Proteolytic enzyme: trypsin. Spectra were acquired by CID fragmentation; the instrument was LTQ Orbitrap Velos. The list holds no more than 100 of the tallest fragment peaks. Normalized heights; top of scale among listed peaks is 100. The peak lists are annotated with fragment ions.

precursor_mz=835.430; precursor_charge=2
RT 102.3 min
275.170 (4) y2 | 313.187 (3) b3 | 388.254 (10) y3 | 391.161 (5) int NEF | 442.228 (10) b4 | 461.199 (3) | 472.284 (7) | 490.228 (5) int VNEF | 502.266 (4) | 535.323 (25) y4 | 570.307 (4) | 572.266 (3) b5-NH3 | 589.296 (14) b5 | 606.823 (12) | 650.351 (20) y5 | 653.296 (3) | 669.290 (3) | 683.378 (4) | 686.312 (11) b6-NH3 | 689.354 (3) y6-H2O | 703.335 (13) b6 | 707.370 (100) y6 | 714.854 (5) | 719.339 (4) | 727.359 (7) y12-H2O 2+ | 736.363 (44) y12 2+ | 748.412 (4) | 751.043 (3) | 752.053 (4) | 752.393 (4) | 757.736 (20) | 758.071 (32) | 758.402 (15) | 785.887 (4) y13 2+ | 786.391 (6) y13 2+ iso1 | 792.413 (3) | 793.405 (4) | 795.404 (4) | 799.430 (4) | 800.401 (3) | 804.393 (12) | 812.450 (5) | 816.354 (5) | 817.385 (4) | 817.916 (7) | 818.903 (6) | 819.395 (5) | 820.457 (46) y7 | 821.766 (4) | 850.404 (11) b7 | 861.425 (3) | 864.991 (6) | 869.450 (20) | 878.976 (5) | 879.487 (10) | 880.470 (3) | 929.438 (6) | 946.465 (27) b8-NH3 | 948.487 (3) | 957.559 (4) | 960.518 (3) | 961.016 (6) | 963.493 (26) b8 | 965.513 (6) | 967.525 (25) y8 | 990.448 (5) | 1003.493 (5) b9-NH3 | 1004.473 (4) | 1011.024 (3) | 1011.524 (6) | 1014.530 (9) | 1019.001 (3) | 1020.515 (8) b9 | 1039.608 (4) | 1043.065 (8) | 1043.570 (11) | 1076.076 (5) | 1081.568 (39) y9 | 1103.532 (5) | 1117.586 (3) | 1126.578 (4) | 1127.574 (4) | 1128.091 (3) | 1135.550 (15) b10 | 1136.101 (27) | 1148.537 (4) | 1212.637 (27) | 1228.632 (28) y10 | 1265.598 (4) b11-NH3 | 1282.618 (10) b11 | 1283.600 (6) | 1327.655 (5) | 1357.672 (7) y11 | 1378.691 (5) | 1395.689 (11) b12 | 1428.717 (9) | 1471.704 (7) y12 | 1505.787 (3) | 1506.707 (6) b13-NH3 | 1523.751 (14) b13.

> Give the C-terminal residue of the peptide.
K (lysine).

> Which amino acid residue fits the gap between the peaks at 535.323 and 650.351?
The step is 115.028; aspartate (D) has residue mass 115.027 and matches it.

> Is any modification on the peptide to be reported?
The answer is no.

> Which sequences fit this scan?
VVNEFNFLGDFLQK
Certainty: confident
Other candidates: nothing close

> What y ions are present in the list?
y2, y3, y4, y5, y6, y7, y8, y9, y10, y11, y12 and y13.